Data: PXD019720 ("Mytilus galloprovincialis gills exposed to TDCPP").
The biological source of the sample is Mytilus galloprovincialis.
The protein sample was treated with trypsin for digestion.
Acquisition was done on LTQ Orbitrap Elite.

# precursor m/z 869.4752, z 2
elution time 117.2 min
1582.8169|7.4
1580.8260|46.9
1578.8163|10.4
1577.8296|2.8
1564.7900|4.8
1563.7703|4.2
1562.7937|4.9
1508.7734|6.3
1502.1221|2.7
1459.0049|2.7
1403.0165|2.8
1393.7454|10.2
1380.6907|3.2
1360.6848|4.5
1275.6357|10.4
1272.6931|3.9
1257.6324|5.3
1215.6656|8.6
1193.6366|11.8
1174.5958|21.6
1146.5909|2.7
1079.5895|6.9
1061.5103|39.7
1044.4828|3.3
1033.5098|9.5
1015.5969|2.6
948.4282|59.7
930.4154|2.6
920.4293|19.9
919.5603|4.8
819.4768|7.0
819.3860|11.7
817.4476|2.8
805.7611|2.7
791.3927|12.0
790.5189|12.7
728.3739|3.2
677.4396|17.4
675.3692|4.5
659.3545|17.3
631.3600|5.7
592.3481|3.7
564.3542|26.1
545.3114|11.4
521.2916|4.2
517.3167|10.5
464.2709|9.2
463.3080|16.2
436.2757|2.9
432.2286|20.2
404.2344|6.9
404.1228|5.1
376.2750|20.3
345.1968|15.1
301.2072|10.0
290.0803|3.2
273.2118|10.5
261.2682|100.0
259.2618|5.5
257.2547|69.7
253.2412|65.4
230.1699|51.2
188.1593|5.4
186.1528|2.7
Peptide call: (tmt)-DSLNC(cam)EIITSK(tmt) - 99%
PTMs: a TMT 6/10/11-plex tag on the N-terminus, carbamidomethylation on C5 and a TMT 6/10/11-plex tag on K11
Chemical formula: C68[13C]8H130N16[15N]2O25S
Monoisotopic mass: 1736.9384 Da
Bond coverage: 10 of 10
Protein match: Adenylyl cyclase-associated protein (MGAL_10B040903, A0A8B6D2D4)
Residues: 337-347
Species: Mytilus galloprovincialis
Explained peaks:
376.2750 → y1 +K(tmt)
463.3080 → y2 +S
564.3542 → y3 +T
677.4396 → y4 +I
790.5189 → y5 +I
919.5603 → y6 +E
1079.5895 → y7 +C(cam)
1193.6366 → y8 +N
1393.7454 → y10 +SL
345.1968 → b1 +(tmt)-D
432.2286 → b2 +S
545.3114 → b3 +L
659.3545 → b4 +N
819.3860 → b5 +C(cam)
948.4282 → b6 +E
1061.5103 → b7 +I
1174.5958 → b8 +I
1275.6357 → b9 +T
930.4154 → b6-H2O
1044.4828 → b7-NH3
1257.6324 → b9-H2O
404.2344 → a2
517.3167 → a3
631.3600 → a4
791.3927 → a5
920.4293 → a6
1033.5098 → a7
290.0803 → C(cam)E internal
404.1228 → NC(cam)E internal
230.1699 → cleaved tag
Probably mixed in: (tmt)-AYGPGLEGGITDK(tmt) (2+), giving b2 464.2709, b3 521.2916, y3 592.3481, b5 675.3692, y6 819.4768, y11 1272.6931, b12 1360.6848